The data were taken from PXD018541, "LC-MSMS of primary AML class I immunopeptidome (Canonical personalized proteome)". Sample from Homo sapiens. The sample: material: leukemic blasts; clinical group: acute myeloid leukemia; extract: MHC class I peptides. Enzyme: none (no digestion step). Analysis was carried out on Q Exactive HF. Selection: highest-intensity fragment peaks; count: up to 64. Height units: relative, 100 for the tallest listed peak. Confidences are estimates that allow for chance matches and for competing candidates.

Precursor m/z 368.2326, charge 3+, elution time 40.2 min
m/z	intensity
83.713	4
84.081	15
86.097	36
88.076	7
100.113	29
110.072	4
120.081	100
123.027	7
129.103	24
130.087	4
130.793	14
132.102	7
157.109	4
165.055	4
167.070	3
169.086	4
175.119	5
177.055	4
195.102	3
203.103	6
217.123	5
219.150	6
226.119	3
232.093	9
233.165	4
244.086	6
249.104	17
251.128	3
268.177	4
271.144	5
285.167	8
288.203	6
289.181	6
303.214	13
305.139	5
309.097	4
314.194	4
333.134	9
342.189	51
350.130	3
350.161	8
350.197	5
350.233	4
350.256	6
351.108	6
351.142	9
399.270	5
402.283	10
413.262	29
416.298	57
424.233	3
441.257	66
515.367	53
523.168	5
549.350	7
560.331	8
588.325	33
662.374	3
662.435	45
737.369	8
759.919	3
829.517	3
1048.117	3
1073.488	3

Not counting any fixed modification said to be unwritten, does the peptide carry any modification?
No reportable modification.

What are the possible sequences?
#1 RQGVFVKRL [very strong]

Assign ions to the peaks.
84.081 = K-NH3 immonium | 86.097 = L/I immonium | 120.081 = F immonium | 132.102 = y1 | 285.167 = b2 | 288.203 = y2 | 314.194 = a3 | 342.189 = b3 | 399.270 = y3-NH3 | 413.262 = a4 | 416.298 = y3 | 424.233 = b4-NH3 | 441.257 = b4 | 515.367 = y4 | 560.331 = a5 | 588.325 = b5 | 662.435 = y5

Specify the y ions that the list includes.
y1, y2, y3, y4 and y5.